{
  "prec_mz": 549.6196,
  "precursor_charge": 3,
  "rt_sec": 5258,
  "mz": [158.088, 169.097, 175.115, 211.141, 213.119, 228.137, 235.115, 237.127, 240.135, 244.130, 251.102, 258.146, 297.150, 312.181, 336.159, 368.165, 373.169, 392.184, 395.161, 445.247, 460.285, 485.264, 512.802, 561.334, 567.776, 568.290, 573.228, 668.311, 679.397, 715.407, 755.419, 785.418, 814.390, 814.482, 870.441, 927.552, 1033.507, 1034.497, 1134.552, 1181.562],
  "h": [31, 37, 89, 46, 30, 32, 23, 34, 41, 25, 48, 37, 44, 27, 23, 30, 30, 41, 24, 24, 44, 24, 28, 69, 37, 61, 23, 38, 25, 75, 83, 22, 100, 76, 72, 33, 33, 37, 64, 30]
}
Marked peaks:
y4: 460.285
y5 +T: 561.334
y7 +GH: 755.419
y8 +D: 870.441
y9 +Y: 1033.507
y10 +T: 1134.552
y10²⁺: 567.776
b3 +VSA: 258.146
b2-H2O: 169.097
b3-H2O: 240.135
Top hit: VSAVGVTYDGHTALTR
Confidence in the match: 0.90
PTMs: none; Elemental formula: C71H115N21O24; Calculated monoisotopic mass: 1645.8424 Da; Error: -3.3 ppm; Explained intensity: 31%; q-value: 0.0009; Observed mass: 1645.837 Da; Peptide ends: one end was not made by the enzyme; Order not fixed by the main ion series: V1-A3, V4-V6, G10-H11, A13-R16

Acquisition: The protease used was trypsin. What were the spectra measured on? impact II.